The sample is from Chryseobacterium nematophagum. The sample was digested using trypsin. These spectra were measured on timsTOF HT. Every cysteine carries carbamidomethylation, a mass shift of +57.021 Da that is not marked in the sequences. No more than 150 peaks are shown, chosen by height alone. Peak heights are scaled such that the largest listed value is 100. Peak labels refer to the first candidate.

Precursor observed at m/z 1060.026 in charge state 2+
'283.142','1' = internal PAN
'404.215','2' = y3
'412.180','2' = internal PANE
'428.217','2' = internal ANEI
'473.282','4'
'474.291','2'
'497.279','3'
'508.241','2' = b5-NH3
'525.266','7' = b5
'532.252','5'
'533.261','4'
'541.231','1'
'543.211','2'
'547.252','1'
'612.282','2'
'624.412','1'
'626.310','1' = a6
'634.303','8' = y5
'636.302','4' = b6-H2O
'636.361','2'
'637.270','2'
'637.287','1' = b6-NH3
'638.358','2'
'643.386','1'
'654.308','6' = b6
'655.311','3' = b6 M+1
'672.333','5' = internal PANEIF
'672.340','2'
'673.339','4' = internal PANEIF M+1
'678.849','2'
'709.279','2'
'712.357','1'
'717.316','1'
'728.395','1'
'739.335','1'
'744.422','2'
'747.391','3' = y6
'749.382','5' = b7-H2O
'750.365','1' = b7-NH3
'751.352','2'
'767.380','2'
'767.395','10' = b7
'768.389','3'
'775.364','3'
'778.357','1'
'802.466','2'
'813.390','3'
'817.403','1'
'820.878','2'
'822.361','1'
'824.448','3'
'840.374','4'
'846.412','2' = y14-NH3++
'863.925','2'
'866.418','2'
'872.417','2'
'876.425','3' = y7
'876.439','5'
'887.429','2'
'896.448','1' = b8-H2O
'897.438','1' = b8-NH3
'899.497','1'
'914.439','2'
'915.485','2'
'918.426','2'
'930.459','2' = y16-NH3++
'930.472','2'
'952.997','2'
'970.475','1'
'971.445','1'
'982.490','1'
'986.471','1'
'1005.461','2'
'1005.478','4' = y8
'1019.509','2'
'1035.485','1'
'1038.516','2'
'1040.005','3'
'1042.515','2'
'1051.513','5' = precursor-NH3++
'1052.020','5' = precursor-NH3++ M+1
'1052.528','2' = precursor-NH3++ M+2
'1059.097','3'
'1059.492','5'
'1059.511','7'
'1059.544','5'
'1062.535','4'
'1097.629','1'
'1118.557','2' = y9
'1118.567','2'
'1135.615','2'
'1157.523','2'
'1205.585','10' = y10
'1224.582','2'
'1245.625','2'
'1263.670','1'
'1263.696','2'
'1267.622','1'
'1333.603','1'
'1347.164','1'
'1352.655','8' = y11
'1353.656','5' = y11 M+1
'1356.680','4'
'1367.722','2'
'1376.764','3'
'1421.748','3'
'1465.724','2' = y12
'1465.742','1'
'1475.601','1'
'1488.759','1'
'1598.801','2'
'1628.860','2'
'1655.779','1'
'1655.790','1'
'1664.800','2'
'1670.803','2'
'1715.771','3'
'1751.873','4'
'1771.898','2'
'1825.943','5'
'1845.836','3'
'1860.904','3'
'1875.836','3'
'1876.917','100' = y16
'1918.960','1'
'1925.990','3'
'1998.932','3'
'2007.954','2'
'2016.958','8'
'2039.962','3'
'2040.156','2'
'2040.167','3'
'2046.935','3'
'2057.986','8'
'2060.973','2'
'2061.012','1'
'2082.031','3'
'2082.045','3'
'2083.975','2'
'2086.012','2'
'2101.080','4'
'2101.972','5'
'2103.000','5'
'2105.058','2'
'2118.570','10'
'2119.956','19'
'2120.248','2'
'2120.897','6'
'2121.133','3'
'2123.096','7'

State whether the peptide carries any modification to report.
Modifications to report: none.

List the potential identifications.
EIPANEIFSLEELTEEQK (99%)

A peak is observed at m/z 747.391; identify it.
The annotation at m/z 747.391 is y6, which stands for the last 6 residues (LTEEQK), charge 1+.